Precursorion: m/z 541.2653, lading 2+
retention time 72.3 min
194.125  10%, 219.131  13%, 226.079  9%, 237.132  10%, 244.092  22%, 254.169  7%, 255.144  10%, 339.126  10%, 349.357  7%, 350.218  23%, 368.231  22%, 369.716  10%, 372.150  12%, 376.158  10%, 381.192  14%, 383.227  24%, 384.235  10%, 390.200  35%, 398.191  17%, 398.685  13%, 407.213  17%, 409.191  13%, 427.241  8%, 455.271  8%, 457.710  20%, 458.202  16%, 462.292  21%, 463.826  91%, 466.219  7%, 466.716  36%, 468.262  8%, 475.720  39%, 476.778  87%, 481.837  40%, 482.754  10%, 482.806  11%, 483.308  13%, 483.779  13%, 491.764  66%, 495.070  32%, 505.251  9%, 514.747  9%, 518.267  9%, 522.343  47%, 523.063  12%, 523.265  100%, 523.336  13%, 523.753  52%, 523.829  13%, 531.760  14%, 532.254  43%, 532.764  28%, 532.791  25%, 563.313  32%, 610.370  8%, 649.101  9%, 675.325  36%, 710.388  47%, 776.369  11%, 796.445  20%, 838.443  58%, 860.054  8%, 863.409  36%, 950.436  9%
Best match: DQQFRTSSL 99%
Chemical formula: C45H72N14O17 | Theoretical neutral mass: 1080.5200 Da | Precursor mass error: -3.6 ppm | Intensity explained: 30% | Cleavages seen: 7 of 8 | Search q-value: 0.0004 | From protein: Growth factor receptor-bound protein 10 (GRB10, Q13322) | Location: 127-135 | Protein's organism: Homo sapiens | Order not shown by the fragments: D1-Q2
Marked peaks: y2 (219.131); b2-H2O (226.079); b2 (244.092); b3 (372.150); y4 (407.213); b8-H2O^2+ (466.716); b8^2+ (475.720); prec-H2O^2+ (532.254); prec-NH3^2+ (532.764); y5 (563.313); b5 (675.325); y6 (710.388); b6 (776.369); y7 (838.443); b7 (863.409); b8 (950.436)

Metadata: The biological source of the sample is Homo sapiens. Recorded for this sample: material: peripheral blood mononuclear cells; clinical group: acute myeloid leukemia; extract: HLA-bound peptides (immunoprecipitation). Sample preparation did not include digestion with a protease. Method used for fragmentation: CID.